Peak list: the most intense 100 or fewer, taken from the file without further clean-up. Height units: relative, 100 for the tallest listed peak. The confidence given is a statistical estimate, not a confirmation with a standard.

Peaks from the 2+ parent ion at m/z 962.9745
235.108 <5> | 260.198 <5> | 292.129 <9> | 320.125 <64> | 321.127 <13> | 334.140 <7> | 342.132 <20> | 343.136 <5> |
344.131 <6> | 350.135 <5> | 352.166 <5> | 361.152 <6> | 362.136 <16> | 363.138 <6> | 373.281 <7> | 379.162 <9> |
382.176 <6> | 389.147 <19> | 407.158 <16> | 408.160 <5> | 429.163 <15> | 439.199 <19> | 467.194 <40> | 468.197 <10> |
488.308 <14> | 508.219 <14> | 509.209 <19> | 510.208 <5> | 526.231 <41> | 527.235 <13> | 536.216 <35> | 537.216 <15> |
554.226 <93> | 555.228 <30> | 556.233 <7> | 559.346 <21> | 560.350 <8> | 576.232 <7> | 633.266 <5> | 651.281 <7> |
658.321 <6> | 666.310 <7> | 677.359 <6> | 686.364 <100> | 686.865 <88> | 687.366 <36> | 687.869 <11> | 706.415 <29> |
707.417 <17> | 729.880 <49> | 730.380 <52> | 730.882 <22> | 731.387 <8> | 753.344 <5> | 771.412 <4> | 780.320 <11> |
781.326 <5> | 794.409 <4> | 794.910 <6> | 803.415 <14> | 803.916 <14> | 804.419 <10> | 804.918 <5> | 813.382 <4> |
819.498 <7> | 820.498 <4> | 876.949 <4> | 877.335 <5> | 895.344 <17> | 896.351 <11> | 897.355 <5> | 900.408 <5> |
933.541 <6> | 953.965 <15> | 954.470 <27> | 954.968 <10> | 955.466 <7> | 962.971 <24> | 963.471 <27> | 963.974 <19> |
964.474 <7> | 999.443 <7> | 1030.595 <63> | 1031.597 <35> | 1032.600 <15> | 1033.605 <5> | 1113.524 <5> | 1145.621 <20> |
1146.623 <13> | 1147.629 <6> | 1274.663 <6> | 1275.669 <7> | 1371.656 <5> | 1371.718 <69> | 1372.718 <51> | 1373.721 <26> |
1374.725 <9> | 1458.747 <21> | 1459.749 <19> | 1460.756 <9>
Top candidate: DGFFSPEDPNLFADIIK
Conf.: possible, 50%
Other contenders: DGFFSPEDPNIFADIIK (possible, 50%)
I/L variants: identical fragment masses.
Precursor neutral mass: 1923.934 Da
Fragment ions for the leading candidate:
| m/z | ion |
|---|---|
| 235.108 | internal FS |
| 260.198 | y2 |
| 292.129 | a3 |
| 320.125 | b3 |
| 321.127 | b3 iso1 |
| 334.140 | internal FAD |
| 342.132 | internal PED |
| 343.136 | internal PED iso1 |
| 352.166 | internal GFF |
| 373.281 | y3 |
| 382.176 | internal FFS |
| 429.163 | internal SPED |
| 439.199 | a4 |
| 467.194 | b4 |
| 468.197 | b4 iso1 |
| 488.308 | y4 |
| 526.231 | a5 |
| 527.235 | a5 iso1 |
| 536.216 | b5-H2O |
| 537.216 | b5-H2O iso1 |
| 554.226 | b5 |
| 555.228 | b5 iso1 |
| 556.233 | b5 iso2 |
| 559.346 | y5 |
| 560.350 | y5 iso1 |
| 633.266 | b6-H2O |
| 651.281 | b6 |
| 658.321 | internal PNLFAD |
| 666.310 | internal PEDPNL |
| 677.359 | y12-H2O^2+ |
| 686.364 | y12^2+ |
| 686.865 | y12^2+ iso1 |
| 687.366 | y12^2+ iso2 |
| 687.869 | y12^2+ iso3 |
| 706.415 | y6 |
| 707.417 | y6 iso1 |
| 729.880 | y13^2+ |
| 730.380 | y13^2+ iso1 |
| 730.882 | y13^2+ iso2 |
| 731.387 | y13^2+ iso3 |
| 780.320 | b7 |
| 781.326 | b7 iso1 |
| 794.409 | y14-H2O^2+ |
| 794.910 | y14-H2O^2+ iso1 |
| 803.415 | y14^2+ |
| 803.916 | y14^2+ iso1 |
| 804.419 | y14^2+ iso2 |
| 804.918 | y14^2+ iso3 |
| 819.498 | y7 |
| 820.498 | y7 iso1 |
| 876.949 | y15^2+ |
| 877.335 | b8-H2O |
| 895.344 | b8 |
| 896.351 | b8 iso1 |
| 897.355 | b8 iso2 |
| 933.541 | y8 |
| 953.965 | parent-H2O^2+ |
| 954.470 | parent-H2O^2+ iso1 |
| 954.968 | parent-H2O^2+ iso2 |
| 955.466 | parent-H2O^2+ iso3 |
| 962.971 | parent^2+ |
| 963.471 | parent^2+ iso1 |
| 963.974 | parent^2+ iso2 |
| 964.474 | parent^2+ iso3 |
| 1030.595 | y9 |
| 1031.597 | y9 iso1 |
| 1032.600 | y9 iso2 |
| 1033.605 | y9 iso3 |
| 1145.621 | y10 |
| 1146.623 | y10 iso1 |
| 1147.629 | y10 iso2 |
| 1274.663 | y11 |
| 1275.669 | y11 iso1 |
| 1371.718 | y12 |
| 1372.718 | y12 iso1 |
| 1373.721 | y12 iso2 |
| 1374.725 | y12 iso3 |
| 1458.747 | y13 |
| 1459.749 | y13 iso1 |
| 1460.756 | y13 iso2 |

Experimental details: The sample material stems from Adineta vaga. Sample details: material: whole animal soluble protein extract. The proteins underwent trypsin digestion. Instrument | timsTOF Pro.